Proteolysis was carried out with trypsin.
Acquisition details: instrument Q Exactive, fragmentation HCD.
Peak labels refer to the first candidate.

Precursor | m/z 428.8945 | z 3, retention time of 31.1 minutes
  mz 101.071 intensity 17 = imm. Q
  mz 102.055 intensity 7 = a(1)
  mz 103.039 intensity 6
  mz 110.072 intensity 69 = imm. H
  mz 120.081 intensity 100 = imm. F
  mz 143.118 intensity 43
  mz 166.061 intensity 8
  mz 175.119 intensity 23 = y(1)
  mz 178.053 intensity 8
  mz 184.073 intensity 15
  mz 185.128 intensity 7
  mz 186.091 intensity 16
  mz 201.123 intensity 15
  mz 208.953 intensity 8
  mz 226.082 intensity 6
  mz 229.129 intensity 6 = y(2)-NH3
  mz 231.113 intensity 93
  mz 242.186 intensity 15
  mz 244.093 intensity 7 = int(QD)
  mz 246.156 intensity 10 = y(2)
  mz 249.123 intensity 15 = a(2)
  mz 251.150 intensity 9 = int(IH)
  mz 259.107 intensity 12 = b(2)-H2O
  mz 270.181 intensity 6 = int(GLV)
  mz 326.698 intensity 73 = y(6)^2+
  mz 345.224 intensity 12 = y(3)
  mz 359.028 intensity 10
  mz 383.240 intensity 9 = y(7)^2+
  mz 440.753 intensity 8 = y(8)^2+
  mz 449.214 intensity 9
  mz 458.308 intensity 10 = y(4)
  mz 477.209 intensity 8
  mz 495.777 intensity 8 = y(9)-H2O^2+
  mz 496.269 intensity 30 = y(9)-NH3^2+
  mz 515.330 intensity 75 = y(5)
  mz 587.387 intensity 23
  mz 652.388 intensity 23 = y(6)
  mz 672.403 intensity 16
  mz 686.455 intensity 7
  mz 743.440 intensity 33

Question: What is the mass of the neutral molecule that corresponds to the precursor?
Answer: 1283.662 Da, obtained as 3 × (m/z − 1.00728).

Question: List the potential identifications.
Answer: EFQDIHGLVAR
How sure: 99%

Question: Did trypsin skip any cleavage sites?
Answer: The peptide contains none.

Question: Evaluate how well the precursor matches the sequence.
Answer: Taking 428.8947 as the calculated m/z, the error equals -0.4 ppm.

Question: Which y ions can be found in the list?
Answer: y1, y2, y3, y4, y5, y6, y7 and y8.